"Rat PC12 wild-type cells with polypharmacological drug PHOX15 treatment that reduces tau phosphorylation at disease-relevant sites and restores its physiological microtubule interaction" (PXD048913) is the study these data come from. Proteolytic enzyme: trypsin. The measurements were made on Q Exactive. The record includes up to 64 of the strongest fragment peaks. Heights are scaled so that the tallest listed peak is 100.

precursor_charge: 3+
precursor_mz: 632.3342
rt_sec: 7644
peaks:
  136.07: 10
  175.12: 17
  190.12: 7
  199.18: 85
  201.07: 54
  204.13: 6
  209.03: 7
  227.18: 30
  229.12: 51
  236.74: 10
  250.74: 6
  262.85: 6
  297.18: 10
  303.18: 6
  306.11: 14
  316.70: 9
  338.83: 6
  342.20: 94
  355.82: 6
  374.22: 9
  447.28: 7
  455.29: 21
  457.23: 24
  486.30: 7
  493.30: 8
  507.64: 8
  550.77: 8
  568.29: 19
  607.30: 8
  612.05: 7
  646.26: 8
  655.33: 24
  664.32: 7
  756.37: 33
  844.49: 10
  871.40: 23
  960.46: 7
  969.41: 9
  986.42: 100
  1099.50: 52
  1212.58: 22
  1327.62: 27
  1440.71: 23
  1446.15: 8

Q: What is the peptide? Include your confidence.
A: LLDLLDLLDDTSGHAQR (0.99)

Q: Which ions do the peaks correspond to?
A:
175.12 y1
303.18 y2
374.22 y3
568.29 y5
655.33 y6
756.37 y7
871.40 y8
986.42 y9
1099.50 y10
1212.58 y11
1327.62 y12
664.32 y12++
1440.71 y13
227.18 b2
342.20 b3
455.29 b4
969.41 y9-NH3
199.18 a2
229.12 internal-LD
457.23 internal-DLLD